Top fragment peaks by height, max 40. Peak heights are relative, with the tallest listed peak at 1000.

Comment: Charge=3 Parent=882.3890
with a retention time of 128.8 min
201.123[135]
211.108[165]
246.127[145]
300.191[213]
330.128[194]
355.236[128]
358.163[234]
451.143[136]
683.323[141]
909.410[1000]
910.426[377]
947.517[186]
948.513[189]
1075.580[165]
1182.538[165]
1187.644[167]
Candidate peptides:
  VDDLMSMQNANLMC(+57.02)LPENYQMK - low, 60%
  anything else - low, 40%
Annotated peaks: [(330.128, "b3"), (683.323, "y5"), (909.410, "y7"), (1182.538, "y9")]

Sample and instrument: Source species: Caenorhabditis elegans. The study asks how C. elegans encodes a learned salt concentration, and seeks neuronal targets of the kinase PKC-1. Neuron-specific proteins were biotinylated by pan-neuronal TurboID and enriched with streptavidin. Total and phosphopeptide profiles were then compared between pkc-1 loss-of-function mutants and worms expressing gain-of-function pkc-1 pan-neuronally, in triplicate. Experimental condition: material: whole animals, neuronal proteins labelled by TurboID; genotype: pan-neuronal pkc-1(A160E) gain of function; pan-neuronal TurboID; time: young adult; extract: streptavidin-enriched proteins, total peptides. enzyme=trypsin. Fragmentation by HCD; spectra measured on Q Exactive HF.